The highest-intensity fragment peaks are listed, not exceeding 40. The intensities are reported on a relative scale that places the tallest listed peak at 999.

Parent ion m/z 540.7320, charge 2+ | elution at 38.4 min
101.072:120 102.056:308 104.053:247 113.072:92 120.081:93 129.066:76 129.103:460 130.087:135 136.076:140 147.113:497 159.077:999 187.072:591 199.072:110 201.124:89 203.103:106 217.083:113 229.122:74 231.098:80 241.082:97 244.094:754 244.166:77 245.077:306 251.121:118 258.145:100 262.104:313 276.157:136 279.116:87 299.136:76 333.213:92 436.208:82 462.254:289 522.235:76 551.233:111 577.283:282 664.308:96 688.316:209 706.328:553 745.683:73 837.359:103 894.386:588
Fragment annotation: y1 +K = 147.113, y3 +SV = 333.213, y4 +E = 462.254, y5 +N[Deamidated] = 577.283, y6 +E = 706.328, y7 +M = 837.359, y8 +G = 894.386, b2 +DA = 187.072, b3 +G = 244.094, y1-H2O = 129.103, y1-NH3 = 130.087, y6-H2O = 688.316, a2 = 159.077, AG-CO internal = 101.072, AG internal = 129.066, ES-H2O internal = 199.072, ES internal = 217.083, EN[Deamidated] internal = 245.077, immonium E = 102.056, immonium M = 104.053
Top hit: DAGMEN[Deamidated]ESVK, confident, 99%
Mods: deamidation on N6; Formula: C42H69N11O20S; Precursor mass error: +4.9 ppm; Matched intensity: 76%; Backbone bonds with an ion: 7 of 9; From protein: Leucine zipper protein 1 (LUZP1, Q86V48); Residues the ladder does not order: D1-A2, S8-V9

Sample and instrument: Derived from Homo sapiens. Sample details: material: colorectal tissue, microdissected cells (FFPE); clinical group: adenoma. For digestion, trypsin was used. Note that fragmentation was by HCD.